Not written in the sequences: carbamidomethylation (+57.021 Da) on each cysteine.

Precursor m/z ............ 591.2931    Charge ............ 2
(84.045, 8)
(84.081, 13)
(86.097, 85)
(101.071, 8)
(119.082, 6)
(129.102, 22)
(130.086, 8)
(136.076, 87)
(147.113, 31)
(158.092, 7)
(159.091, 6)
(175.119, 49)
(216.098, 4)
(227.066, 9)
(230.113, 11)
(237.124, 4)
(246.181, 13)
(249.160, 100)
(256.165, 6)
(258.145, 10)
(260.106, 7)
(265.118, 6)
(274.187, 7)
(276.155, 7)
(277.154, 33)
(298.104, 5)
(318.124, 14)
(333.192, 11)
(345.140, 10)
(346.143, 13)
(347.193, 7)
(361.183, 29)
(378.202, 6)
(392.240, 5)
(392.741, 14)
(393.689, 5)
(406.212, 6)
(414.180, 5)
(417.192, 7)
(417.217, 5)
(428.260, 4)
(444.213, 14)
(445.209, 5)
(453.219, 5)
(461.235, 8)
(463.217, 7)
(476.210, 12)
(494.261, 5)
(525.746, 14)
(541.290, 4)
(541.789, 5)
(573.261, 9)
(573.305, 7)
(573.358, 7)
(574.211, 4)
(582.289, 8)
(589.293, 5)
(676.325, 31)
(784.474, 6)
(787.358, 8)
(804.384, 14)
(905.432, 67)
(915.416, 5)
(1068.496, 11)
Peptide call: IYTQSQNAEK
Chance of being right: 0.99
PTMs: none | Molecular formula: C50H80N14O19 | Theoretical neutral mass: 1180.5724 Da | Matched intensity: 67% | Cleavages seen: 9 of 9 | Protein: Ig-like domain-containing protein (PLOB_00023307, A0ABN8RQP8) | Position in protein: 310-319 | Taxon: Porites lobata | Residues whose order the peaks leave open: none
Ions assigned:
(84.045, 8) = imm. E-H2O
(84.081, 13) = imm. K-NH3
(86.097, 85) = imm. L/I
(101.071, 8) = imm. Q
(119.082, 6) = unknown
(129.102, 22) = y1-H2O+
(130.086, 8) = y1-NH3+
(136.076, 87) = imm. Y
(147.113, 31) = y1+
(158.092, 7) = unknown
(159.091, 6) = unknown
(175.119, 49) = unknown
(216.098, 4) = int QS
(227.066, 9) = unknown
(230.113, 11) = int TQ
(237.124, 4) = int YT-CO
(246.181, 13) = unknown
(249.160, 100) = a2+
(256.165, 6) = unknown
(258.145, 10) = y2-H2O+
(260.106, 7) = unknown
(265.118, 6) = int YT
(274.187, 7) = unknown
(276.155, 7) = y2+
(277.154, 33) = b2+
(298.104, 5) = unknown
(318.124, 14) = unknown
(333.192, 11) = unknown
(345.140, 10) = unknown
(346.143, 13) = unknown
(347.193, 7) = y3+
(361.183, 29) = unknown
(378.202, 6) = b3+
(392.240, 5) = unknown
(392.741, 14) = unknown
(393.689, 5) = y7-H2O++
(406.212, 6) = unknown
(414.180, 5) = unknown
(417.192, 7) = unknown
(417.217, 5) = unknown
(428.260, 4) = unknown
(444.213, 14) = y4-NH3+
(445.209, 5) = unknown
(453.219, 5) = y8++
(461.235, 8) = y4+
(463.217, 7) = unknown
(476.210, 12) = unknown
(494.261, 5) = unknown
(525.746, 14) = y9-H2O++
(541.290, 4) = unknown
(541.789, 5) = unknown
(573.261, 9) = unknown
(573.305, 7) = unknown
(573.358, 7) = unknown
(574.211, 4) = unknown
(582.289, 8) = precursor-H2O++
(589.293, 5) = y5+
(676.325, 31) = y6+
(784.474, 6) = unknown
(787.358, 8) = y7-NH3+
(804.384, 14) = y7+
(905.432, 67) = y8+
(915.416, 5) = unknown
(1068.496, 11) = y9+

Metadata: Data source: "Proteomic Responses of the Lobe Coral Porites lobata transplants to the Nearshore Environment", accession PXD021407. Taxonomy: Porites lobata. Conditions of this sample: material: coral fragment; extract: host S9 post-mitochondrial protein fraction, tryptic digest. Digestion protease: trypsin. Setup: Q Exactive, HCD.